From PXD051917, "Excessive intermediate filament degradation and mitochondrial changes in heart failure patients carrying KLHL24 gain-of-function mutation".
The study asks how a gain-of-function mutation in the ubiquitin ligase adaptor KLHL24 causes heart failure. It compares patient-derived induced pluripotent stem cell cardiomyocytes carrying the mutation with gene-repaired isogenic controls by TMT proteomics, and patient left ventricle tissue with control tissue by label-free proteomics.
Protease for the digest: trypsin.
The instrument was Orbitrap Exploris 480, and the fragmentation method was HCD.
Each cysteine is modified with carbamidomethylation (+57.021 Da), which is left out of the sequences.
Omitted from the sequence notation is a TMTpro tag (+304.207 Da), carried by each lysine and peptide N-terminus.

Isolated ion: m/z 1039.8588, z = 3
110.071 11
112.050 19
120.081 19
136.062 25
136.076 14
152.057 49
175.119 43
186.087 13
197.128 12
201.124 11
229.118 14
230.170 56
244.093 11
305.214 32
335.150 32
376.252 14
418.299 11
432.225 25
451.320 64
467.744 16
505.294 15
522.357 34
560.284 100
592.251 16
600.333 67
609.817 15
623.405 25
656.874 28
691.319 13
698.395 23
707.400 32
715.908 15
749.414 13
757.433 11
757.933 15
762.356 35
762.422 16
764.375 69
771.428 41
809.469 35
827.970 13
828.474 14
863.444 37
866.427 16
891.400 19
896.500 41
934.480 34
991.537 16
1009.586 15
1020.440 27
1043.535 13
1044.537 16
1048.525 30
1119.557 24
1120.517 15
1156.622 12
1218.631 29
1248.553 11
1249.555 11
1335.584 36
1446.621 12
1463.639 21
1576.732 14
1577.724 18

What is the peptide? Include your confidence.
KMESDLTQLQSEVEEAVQECR - confident

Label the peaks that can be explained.
y1 (175.119); whole tag (305.214); y2 (335.150); y4 (592.251); b5(2+) (600.333); b6(2+) (656.874); y5 (691.319); b7-H2O(2+) (698.395); b7(2+) (707.400); y6 (762.356); b8-H2O(2+) (762.422); b8(2+) (771.428); b9(2+) (827.970); b9(2+) isotope (828.474); y7 (891.400); y8 (1020.440); y10 (1248.553); y10 isotope (1249.555); y11 (1335.584); y12-NH3 (1446.621); y12 (1463.639); y13 (1576.732); y13 isotope (1577.724)

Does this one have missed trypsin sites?
Yes, 1; the enzyme did not cut after K1.

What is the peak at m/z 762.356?
m/z 762.356 corresponds to y6, i.e. the last 6 residues (AVQECR), charge 1+.

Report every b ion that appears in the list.
b5, b6, b7, b8 and b9.

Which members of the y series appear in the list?
y1, y2, y4, y5, y6, y7, y8, y10, y11, y12 and y13.